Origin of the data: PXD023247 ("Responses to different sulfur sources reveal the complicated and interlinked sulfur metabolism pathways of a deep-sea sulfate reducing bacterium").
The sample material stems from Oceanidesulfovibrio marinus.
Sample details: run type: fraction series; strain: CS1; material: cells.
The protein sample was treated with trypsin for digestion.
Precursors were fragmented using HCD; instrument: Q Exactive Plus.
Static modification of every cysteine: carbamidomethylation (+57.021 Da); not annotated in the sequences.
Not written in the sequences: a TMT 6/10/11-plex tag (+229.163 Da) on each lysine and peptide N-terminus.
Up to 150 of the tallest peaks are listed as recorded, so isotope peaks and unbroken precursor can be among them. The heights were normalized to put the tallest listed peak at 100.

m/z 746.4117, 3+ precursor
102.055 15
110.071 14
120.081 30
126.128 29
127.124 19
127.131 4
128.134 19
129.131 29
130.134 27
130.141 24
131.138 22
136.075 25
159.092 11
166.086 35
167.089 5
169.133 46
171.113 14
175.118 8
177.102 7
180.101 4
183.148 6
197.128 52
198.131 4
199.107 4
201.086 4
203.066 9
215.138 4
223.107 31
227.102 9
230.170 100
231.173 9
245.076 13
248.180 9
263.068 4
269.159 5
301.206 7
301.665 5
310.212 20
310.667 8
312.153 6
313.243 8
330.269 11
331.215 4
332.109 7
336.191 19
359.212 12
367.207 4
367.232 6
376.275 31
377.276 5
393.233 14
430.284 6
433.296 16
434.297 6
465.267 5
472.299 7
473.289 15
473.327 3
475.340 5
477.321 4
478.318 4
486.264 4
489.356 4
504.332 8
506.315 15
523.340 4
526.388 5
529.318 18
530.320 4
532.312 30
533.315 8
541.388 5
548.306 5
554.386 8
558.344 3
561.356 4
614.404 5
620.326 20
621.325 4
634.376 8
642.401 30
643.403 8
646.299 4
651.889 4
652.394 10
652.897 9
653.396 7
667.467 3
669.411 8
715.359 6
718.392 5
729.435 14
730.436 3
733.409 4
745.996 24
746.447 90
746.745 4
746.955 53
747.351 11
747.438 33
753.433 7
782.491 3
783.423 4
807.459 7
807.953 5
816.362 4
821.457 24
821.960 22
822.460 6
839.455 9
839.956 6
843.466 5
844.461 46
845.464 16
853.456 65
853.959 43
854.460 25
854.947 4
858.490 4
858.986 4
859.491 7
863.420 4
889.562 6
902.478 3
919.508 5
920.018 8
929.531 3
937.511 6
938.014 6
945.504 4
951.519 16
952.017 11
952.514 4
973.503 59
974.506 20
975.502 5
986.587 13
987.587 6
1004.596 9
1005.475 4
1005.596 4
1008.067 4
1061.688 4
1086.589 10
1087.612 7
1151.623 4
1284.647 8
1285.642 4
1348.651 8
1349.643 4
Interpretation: ELGLSDELM(ox)DKPVLGF
Posterior probability: 99%
Calculated mass: 2236.2067 Da
Precursor error: +2.9 ppm
Matched intensity: 53%
Bonds covered: 14 of 15
Stretches of unproven order: P12-V13
Assigned peaks: 102.055: imm E | 120.081: imm F | 126.128: reporter ion | 127.124: reporter ion | 127.131: reporter ion | 128.134: reporter ion | 129.131: reporter ion | 130.134: reporter ion | 130.141: reporter ion | 131.138: reporter ion | 166.086: y1 | 167.089: y1 iso1 | 223.107: y2 | 230.170: tag ion | 231.173: tag ion iso1 | 310.212: int. PVL | 331.215: a1 | 332.109: int. SDE | 336.191: y3 | 359.212: b1 | 367.232: int. PVLG | 472.299: b2 | 529.318: b3 | 530.320: b3 iso1 | 532.312: y5 | 533.315: y5 iso1 | 554.386: int. KPV | 614.404: a4 | 620.326: int. M(ox)DK | 621.325: int. M(ox)DK iso1 | 642.401: b4 | 643.403: b4 iso1 | 667.467: int. KPVL | 669.411: int. DKPV | 729.435: b5 | 730.436: b5 iso1 | 733.409: int. LM(ox)DK | 844.461: b6 | 845.464: b6 iso1 | 853.456: b11++ | 853.959: b11++ iso1 | 854.460: b11++ iso2 | 854.947: y13++ | 889.562: y6 | 945.504: a7 | 951.519: b13++ | 952.017: b13++ iso1 | 952.514: b13++ iso2 | 973.503: b7 | 974.506: b7 iso1 | 975.502: b7 iso2 | 986.587: y7-H2O | 987.587: y7-H2O iso1 | 1004.596: y7 | 1005.596: y7 iso1 | 1008.067: b14++ | 1086.589: b8 | 1151.623: y8 | 1284.647: b10-CH4SO | 1285.642: b10-CH4SO iso1 | 1348.651: b10